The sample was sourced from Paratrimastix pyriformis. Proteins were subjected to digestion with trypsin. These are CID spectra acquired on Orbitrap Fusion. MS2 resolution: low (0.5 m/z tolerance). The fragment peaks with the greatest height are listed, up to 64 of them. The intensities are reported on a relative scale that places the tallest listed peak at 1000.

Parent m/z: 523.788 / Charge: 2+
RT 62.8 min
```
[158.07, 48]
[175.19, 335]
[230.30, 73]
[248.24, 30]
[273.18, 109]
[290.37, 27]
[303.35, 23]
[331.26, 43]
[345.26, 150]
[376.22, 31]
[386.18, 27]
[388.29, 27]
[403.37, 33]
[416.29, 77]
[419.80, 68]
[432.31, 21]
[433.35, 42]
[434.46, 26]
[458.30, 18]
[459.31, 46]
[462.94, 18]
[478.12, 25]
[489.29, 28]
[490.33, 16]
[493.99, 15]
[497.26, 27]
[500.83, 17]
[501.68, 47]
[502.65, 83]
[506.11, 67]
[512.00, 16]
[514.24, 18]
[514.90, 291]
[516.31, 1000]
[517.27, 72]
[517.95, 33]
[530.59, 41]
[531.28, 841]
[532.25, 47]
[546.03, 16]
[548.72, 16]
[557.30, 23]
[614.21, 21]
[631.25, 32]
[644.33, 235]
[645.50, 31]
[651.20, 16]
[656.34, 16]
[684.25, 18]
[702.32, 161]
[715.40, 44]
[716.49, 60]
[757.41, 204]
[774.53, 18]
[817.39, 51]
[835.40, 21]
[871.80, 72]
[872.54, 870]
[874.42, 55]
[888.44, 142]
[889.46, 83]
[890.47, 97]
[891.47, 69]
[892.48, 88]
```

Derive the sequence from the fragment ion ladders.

The uncharged mass of the precursor at m/z 523.788 (2+) is 1045.561 Da.

y ions, from the C-terminus, starting at water plus a proton (19.018):
y1 175.19: +156.17 = R
y3 403.37: +228.18 = a gap that could be D + L/I, or E + V, or M + P, or N + N
y4 516.31: +112.94 = L/I
y ion 702.32: +186.01 = a gap that could be W, or A + D, or E + G, or S + V
Spacing between the final y ion and MH+: 344.25 = D with the terminal +229.16

b series, N-terminal residue first, counted from a proton (1.007):
b1 345.26: +344.25 = D with the terminal +229.16
b2 416.29: +71.03 = A
b3 531.28: +114.99 = D
b4 644.33: +113.05 = L/I
b5 757.41: +113.08 = L/I
b6 872.54: +115.13 = D
What is left from the last b ion to MH+ less water: 156.02 = R

Spectrum assigned to (tmt)-DADIIDR (calc. 1045.561 Da). The masses do not tell L from I, so that choice is not read from the ladders.

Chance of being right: 99%
Peak annotations: 158.07 (y(1)-NH3), 175.19 (y(1)), 273.18 (y(2)-NH3), 345.26 (b(1)), 386.18 (y(3)-NH3), 388.29 (a(2)), 403.37 (y(3)), 416.29 (b(2)), 514.90 (parent-H2O(2+)), 516.31 (y(4)), 517.27 (y(4) isotope), 531.28 (b(3)), 532.25 (b(3) isotope), 644.33 (b(4)), 645.50 (b(4) isotope), 702.32 (y(6)), 757.41 (b(5)), 872.54 (b(6))